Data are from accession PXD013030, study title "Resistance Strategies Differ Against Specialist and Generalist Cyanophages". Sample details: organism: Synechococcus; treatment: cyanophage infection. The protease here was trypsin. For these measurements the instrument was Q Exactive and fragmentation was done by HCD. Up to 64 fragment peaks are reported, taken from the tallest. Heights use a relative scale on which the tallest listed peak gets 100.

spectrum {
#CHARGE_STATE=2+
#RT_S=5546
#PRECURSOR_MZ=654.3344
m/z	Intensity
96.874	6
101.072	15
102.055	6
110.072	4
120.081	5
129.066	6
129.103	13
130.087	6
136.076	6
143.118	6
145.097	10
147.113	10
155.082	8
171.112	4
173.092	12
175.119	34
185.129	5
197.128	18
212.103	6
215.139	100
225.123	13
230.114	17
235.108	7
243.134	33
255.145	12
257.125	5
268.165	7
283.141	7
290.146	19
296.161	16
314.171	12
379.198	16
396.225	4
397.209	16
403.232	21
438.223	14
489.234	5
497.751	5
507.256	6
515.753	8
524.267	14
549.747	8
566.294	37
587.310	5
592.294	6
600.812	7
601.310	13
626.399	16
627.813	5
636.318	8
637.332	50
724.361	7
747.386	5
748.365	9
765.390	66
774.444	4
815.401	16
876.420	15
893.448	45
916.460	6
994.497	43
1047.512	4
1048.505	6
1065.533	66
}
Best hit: EIATQQAYIDR
P(correct): 99%
Formula: C56H90N16O20 | Calculated mass: 1306.6517 Da | Mass error: +1.9 ppm | Share of listed intensity explained: 76% | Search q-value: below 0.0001
Fragment ions: 101.072 -> imm. Q, 102.055 -> a1, 136.076 -> imm. Y, 145.097 -> int AT-CO, 155.082 -> int AT-H2O, 173.092 -> int AT, 175.119 -> y1, 185.129 -> int IA, 212.103 -> int TQ-H2O, 215.139 -> a2, 225.123 -> b2-H2O, 230.114 -> int TQ, 235.108 -> int AY, 243.134 -> b2, 257.125 -> int QQ, 290.146 -> y2, 296.161 -> b3-H2O, 314.171 -> b3, 397.209 -> b4-H2O, 403.232 -> y3, 438.223 -> y7-H2O^2+, 489.234 -> y8-NH3^2+, 497.751 -> y8^2+, 524.267 -> y9-H2O^2+, 566.294 -> y4, 637.332 -> y5, 724.361 -> b7-H2O, 747.386 -> y6-H2O, 748.365 -> y6-NH3, 765.390 -> y6, 876.420 -> y7-NH3, 893.448 -> y7, 994.497 -> y8, 1048.505 -> y9-NH3, 1065.533 -> y9